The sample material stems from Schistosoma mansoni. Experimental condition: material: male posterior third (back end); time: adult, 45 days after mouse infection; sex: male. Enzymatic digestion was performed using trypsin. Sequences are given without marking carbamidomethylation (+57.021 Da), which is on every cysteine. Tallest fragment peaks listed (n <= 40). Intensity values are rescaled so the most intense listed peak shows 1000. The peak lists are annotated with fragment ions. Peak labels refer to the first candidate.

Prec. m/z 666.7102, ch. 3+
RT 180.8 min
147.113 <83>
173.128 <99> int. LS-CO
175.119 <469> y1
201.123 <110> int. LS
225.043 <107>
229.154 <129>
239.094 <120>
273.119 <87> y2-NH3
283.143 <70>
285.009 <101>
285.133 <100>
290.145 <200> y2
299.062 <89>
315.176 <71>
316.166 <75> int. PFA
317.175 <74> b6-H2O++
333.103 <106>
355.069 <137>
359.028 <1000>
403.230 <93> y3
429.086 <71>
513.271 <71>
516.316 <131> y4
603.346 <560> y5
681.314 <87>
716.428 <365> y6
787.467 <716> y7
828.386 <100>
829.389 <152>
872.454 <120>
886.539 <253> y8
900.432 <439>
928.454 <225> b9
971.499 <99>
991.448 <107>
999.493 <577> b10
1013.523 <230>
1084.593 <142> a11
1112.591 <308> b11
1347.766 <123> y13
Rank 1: VPFAVHGYGALVALSILDR
Confidence: confident, 99%
Calculated mass: 1997.1098 Da | Precursor mass error: -0.5 ppm | Share of listed intensity explained: 56% | Cleavages seen: 11 of 18 | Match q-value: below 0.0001 | Source protein: Proteasome subunit beta (A0A3Q0KHT5) | Observed mass: 1997.109 Da